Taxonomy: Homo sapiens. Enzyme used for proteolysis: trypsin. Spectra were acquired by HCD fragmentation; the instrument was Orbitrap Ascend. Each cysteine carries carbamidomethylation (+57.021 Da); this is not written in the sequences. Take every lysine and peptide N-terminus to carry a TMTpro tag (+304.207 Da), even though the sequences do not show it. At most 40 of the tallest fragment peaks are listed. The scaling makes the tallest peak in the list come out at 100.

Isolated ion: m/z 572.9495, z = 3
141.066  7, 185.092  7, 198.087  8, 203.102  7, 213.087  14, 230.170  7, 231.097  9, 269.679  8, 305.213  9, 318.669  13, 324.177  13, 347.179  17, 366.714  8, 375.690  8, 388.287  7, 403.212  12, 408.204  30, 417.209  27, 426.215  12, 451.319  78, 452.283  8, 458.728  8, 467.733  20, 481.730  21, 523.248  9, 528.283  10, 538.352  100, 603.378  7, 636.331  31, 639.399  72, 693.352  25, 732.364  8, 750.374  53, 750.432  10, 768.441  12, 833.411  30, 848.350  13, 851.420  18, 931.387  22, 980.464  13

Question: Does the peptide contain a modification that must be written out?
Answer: Yes. To be listed: phosphorylation on S2.

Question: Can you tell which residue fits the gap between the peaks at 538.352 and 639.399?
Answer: Gap of 101.047 observed, consistent with residue mass 101.048 for threonine (T).

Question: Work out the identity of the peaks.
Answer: 538.352 [y2], 451.319 [y1], 639.399 [y3], 750.374 [b5-H3PO4], 636.331 [b3-H3PO4], 693.352 [b4-H3PO4], 931.387 [b6-H2O], 851.420 [b6-H3PO4], 213.087 [internal TE-H2O], 848.350 [b5], 980.464 [b7-H3PO4], 768.441 [y4], 750.432 [y4-H2O], 231.097 [internal TE], 305.213 [cleaved tag], 269.679 [y2^2], 452.283 [b1], 203.102 [internal TE-CO]

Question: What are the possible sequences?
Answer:
1. FS[Phospho]DGGTETSK [very high]

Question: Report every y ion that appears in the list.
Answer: y1, y2, y3 and y4.

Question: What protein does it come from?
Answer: Capping protein-inhibiting regulator of actin dynamics (CRACD, Q6ZU35), residues 728 to 737.

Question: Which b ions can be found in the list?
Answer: b1 and b5.

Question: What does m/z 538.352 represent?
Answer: Ion: y2. m/z: 538.352. Corresponds to the last 2 residues (SK), charge 1+.